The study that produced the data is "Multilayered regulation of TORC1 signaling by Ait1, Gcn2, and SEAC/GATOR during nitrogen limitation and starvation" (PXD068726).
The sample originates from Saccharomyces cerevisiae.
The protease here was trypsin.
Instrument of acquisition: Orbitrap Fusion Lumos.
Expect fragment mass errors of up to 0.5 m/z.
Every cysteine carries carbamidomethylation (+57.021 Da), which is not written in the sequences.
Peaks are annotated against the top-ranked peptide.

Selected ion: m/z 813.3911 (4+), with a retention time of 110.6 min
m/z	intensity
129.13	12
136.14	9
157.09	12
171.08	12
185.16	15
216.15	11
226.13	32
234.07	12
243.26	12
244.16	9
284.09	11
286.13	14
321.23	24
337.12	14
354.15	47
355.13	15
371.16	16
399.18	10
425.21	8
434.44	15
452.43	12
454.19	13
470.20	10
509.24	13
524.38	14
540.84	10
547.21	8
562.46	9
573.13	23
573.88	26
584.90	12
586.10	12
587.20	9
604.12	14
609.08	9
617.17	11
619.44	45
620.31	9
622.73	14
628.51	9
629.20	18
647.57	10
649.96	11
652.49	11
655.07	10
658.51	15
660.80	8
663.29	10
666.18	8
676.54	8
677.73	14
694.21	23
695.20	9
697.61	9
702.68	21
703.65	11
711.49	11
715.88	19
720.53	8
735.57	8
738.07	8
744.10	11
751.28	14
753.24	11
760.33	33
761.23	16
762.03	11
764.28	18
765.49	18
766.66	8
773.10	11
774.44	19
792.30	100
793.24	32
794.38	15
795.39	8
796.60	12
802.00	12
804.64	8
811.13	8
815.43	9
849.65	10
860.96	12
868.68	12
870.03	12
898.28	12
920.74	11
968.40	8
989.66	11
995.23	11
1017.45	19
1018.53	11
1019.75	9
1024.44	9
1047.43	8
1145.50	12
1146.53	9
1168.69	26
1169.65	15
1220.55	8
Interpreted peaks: 321.23 (y_3), 434.44 (y_4), 1168.69 (y_11), 760.33 (y_14(2+)), 811.13 (y_15(2+)), 629.20 (b_5), 792.30 (b_6), 1017.45 (b_8), 509.24 (b_8(2+)), 1145.50 (b_9), 658.51 (b_11(2+)), 619.44 (y_12-H3PO4(2+)), 226.13 (b_2-H2O), 157.09 (b_3-H3PO4(2+)), 1047.43 (b_9-H3PO4), 524.38 (b_9-H3PO4(2+)), 129.13 (a_1 or y_1-H2O), 216.15 (a_2 or y_2-H2O), 136.14 (Y immonium), 793.24 (b_6 M+1), 1018.53 (b_8 M+1), 1146.53 (b_9 M+1), 1169.65 (y_11 M+1)
Interpretation: RSS[Phospho]FAYPQQVAITTTPSS[Phospho]PNSSHVLLSSK (45%) or RS[Phospho]SFAYPQQVAITTTPSS[Phospho]PNSSHVLLSSK (25%) or RSS[Phospho]FAYPQQVAITTT[Phospho]PSSPNSSHVLLSSK (10%) or RSS[Phospho]FAYPQQVAITTTPS[Phospho]SPNSSHVLLSSK (5%) or none of these (15%)
The site of the modification is ambiguous.
Protein: Transcriptional regulatory protein DOT6 (DOT6, P40059)
Species: Saccharomyces cerevisiae